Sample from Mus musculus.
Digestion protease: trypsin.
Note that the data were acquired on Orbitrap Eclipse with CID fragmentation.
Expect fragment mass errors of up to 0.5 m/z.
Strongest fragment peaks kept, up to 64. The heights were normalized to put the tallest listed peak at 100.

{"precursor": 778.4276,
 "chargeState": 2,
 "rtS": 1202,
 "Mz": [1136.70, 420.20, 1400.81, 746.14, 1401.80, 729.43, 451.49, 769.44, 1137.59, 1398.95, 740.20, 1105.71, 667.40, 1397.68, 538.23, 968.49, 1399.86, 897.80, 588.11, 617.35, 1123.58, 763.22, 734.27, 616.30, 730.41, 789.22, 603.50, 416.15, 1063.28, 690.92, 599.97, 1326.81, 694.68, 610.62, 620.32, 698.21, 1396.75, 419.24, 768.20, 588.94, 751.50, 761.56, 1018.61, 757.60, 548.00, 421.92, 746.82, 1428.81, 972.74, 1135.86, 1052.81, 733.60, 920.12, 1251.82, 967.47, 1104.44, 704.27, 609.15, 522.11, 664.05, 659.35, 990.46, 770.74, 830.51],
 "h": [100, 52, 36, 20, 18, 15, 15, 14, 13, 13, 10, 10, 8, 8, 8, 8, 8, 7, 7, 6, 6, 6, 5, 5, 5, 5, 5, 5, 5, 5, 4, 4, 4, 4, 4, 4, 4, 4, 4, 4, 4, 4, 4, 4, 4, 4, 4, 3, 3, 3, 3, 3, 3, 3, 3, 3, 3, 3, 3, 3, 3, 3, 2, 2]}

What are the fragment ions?
y1 = 451.49, y2 = 538.23, y3 = 667.40, y6 = 968.49, y8 = 1136.70, b1 = 420.20, b4 = 659.35, b7 = 1018.61, b8 = 1105.71, y4-NH3 = 751.50, prec-H2O++ = 769.44, y8 13C = 1137.59

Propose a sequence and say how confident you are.
[+304.2071]-DPAAETESK[+304.2071]
Estimated confidence: very strong, 99%
Close rivals: none close

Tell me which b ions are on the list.
b1, b4, b7 and b8.

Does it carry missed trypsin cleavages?
No, none.